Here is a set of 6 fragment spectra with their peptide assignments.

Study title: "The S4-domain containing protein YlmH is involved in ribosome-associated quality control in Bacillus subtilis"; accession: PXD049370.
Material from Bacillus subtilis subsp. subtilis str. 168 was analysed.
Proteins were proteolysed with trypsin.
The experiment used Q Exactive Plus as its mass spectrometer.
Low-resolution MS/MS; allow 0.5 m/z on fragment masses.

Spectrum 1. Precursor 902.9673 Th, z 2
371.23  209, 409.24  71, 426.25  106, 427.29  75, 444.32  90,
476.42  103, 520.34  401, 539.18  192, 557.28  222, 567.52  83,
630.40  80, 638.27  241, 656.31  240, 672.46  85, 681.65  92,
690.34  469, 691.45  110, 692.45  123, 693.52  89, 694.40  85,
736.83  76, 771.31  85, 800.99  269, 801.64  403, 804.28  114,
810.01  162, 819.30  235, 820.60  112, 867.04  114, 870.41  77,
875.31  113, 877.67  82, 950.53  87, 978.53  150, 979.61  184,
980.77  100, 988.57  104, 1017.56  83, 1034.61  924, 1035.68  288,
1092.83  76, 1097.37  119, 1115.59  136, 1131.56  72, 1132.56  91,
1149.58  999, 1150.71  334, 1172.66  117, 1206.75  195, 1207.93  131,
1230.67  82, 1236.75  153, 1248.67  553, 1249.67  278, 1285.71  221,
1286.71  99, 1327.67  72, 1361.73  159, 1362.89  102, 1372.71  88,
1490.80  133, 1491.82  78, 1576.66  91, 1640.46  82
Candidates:
  SVQELVDKSEGISQASK, probability 99%
Elemental formula: C75H129N21O30
Interpreted peaks: 426.25 = b4-H2O, 444.32 = b4, 520.34 = y5, 557.28 = b5, 638.27 = b6-H2O, 656.31 = b6, 672.46 = y7-H2O or y13-H2O++, 681.65 = y13++, 690.34 = y7, 691.45 = y7 isotope, 736.83 = y14-H2O++, 771.31 = b7, 810.01 = y15++, 819.30 = y8, 1017.56 = y10-NH3, 1034.61 = y10, 1035.68 = y10 isotope, 1115.59 = b10, 1131.56 = y11-H2O, 1132.56 = y11-NH3, 1149.58 = y11, 1150.71 = y11 isotope, 1172.66 = b11, 1230.67 = y12-H2O, 1248.67 = y12, 1249.67 = y12 isotope, 1285.71 = b12, 1286.71 = b12 isotope, 1361.73 = y13, 1362.89 = y13 isotope, 1372.71 = b13, 1490.80 = y14, 1491.82 = y14 isotope

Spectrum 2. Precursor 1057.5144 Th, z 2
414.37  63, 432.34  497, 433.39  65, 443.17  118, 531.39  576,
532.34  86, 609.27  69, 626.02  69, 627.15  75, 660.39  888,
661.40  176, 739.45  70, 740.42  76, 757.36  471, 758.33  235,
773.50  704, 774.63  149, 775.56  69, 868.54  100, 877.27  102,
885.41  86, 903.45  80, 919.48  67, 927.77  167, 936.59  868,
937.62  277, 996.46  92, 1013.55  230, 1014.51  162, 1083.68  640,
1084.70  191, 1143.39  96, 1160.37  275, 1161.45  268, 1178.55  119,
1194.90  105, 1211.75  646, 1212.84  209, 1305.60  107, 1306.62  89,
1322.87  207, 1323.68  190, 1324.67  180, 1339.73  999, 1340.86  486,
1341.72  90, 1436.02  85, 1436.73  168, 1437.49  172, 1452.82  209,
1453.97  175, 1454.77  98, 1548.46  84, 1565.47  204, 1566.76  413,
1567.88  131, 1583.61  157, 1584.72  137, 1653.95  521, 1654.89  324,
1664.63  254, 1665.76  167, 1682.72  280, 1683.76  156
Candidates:
  EMTVSNIQQFYLEVQER, probability 99%
Elemental formula: C92H144N24O31S
Interpreted peaks: 414.37 = y3-H2O, 432.34 = y3, 531.39 = y4, 532.34 = y4 isotope, 660.39 = y5, 661.40 = y5 isotope, 757.36 = b7-H2O, 773.50 = y6, 774.63 = y6 isotope, 877.27 = y14++, 885.41 = b8-H2O, 903.45 = b8, 919.48 = y7-NH3, 927.77 = y15++, 936.59 = y7, 937.62 = y7 isotope, 1013.55 = b9-H2O, 1083.68 = y8, 1084.70 = y8 isotope, 1178.55 = b10, 1211.75 = y9, 1212.84 = y9 isotope, 1339.73 = y10, 1340.86 = y10 isotope, 1341.72 = b11, 1436.73 = b12-H2O, 1452.82 = y11, 1453.97 = y11 isotope, 1566.76 = y12, 1567.88 = y12 isotope, 1653.95 = y13, 1654.89 = y13 isotope

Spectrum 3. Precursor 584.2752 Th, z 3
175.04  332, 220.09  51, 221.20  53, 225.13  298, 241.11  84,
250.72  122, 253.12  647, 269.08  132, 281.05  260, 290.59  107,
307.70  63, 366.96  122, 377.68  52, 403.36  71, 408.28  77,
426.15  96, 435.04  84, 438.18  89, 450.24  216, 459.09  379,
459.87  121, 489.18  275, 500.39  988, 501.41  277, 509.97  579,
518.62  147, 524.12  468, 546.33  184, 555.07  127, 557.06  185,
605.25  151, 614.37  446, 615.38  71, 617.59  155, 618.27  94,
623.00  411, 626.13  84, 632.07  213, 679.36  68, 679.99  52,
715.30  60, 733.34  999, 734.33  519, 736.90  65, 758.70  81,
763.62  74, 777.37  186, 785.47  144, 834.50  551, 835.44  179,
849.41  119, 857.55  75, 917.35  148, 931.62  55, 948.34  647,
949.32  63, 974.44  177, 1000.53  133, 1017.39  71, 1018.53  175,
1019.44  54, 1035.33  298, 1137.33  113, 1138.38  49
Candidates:
  YPDLPM(ox)PSGYNPVER, probability 99%
Elemental formula: C78H115N19O25S
Interpreted peaks: 175.04 = y1, 250.72 = y4++, 307.70 = y5++, 403.36 = y3, 450.24 = b8-H2O++, 459.09 = b8++, 489.18 = b4, 500.39 = y4, 501.41 = y4 isotope, 509.97 = y9++, 614.37 = y5, 615.38 = y5 isotope, 623.00 = y11-H2O++, 632.07 = y11++, 679.36 = y12-H2O++, 733.34 = b6, 734.33 = b6 isotope, 736.90 = y13-H2O++, 777.37 = y6, 785.47 = y14-H2O++, 834.50 = y7, 835.44 = y7 isotope, 917.35 = b8, 974.44 = b9, 1000.53 = y9-H2O, 1018.53 = y9, 1019.44 = y9 isotope

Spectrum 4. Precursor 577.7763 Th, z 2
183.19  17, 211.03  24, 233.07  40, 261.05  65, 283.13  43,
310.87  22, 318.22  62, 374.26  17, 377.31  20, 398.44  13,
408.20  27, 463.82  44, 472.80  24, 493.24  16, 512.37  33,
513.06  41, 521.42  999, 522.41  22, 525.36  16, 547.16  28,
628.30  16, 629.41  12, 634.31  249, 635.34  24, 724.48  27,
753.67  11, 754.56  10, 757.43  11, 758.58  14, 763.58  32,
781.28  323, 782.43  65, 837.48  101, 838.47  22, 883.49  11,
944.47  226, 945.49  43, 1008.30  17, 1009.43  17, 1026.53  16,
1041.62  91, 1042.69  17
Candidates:
  IPYFSNDGNK, probability 99%
Elemental formula: C52H75N13O17
Interpreted peaks: 211.03 = b2, 261.05 = y2, 318.22 = y3, 463.82 = y8-H2O++, 472.80 = y8++, 512.37 = y9-H2O++, 521.42 = b4 or y9++, 547.16 = y5, 634.31 = y6, 635.34 = y6 isotope, 781.28 = y7, 782.43 = y7 isotope, 837.48 = b7, 838.47 = b7 isotope, 944.47 = y8, 945.49 = y8 isotope, 1041.62 = y9, 1042.69 = y9 isotope

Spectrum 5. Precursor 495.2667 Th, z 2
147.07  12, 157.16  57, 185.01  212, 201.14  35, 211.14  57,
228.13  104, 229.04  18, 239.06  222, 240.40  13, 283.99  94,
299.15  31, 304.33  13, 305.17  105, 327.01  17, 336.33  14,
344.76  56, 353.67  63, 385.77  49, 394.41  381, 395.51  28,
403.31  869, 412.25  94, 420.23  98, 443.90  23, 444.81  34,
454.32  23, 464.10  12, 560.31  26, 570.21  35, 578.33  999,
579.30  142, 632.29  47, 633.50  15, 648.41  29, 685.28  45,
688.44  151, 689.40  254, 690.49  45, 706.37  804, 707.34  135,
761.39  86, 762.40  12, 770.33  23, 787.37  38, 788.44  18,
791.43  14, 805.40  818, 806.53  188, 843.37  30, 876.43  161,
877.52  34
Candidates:
  LAVQSADSAK, probability 99%
Elemental formula: C41H72N12O16
Interpreted peaks: 147.07 = y1, 157.16 = a2, 185.01 = b2, 201.14 = y2-NH3, 305.17 = y3, 344.76 = y7-H2O++, 353.67 = y7++, 394.41 = y8-H2O++ or b4-H2O, 403.31 = y8++, 412.25 = b4, 420.23 = y4, 560.31 = y6-H2O, 570.21 = b6, 578.33 = y6, 579.30 = y6 isotope, 685.28 = b7, 689.40 = y7-NH3, 690.49 = y7-NH3 isotope, 706.37 = y7, 707.34 = y7 isotope, 787.37 = y8-H2O, 805.40 = y8, 806.53 = y8 isotope, 843.37 = b9, 876.43 = y9, 877.52 = y9 isotope

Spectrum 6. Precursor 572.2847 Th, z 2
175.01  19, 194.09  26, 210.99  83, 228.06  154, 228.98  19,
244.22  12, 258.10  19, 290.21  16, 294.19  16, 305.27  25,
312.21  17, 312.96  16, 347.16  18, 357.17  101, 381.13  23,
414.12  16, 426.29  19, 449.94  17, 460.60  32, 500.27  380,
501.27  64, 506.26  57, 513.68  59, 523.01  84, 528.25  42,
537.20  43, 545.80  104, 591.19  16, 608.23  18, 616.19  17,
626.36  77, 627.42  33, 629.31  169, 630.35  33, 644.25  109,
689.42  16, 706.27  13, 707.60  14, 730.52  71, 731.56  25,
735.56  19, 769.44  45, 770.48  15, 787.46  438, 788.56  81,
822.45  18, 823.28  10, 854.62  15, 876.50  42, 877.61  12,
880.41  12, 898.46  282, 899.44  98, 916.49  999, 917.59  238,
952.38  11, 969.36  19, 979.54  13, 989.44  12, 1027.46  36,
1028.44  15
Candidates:
  VQEGTEPLDR, probability 99%
Elemental formula: C47H78N14O19
Interpreted peaks: 210.99 = b2-NH3, 228.06 = b2, 357.17 = b3, 500.27 = y4, 501.27 = y4 isotope, 523.01 = y9++, 626.36 = b6-H2O, 627.42 = b6-H2O isotope, 629.31 = y5, 630.35 = y5 isotope, 644.25 = b6, 730.52 = y6, 731.56 = y6 isotope, 769.44 = y7-H2O, 770.48 = y7-H2O isotope, 787.46 = y7, 788.56 = y7 isotope, 898.46 = y8-H2O, 916.49 = y8, 917.59 = y8 isotope, 1027.46 = y9-NH3, 1028.44 = y9-NH3 isotope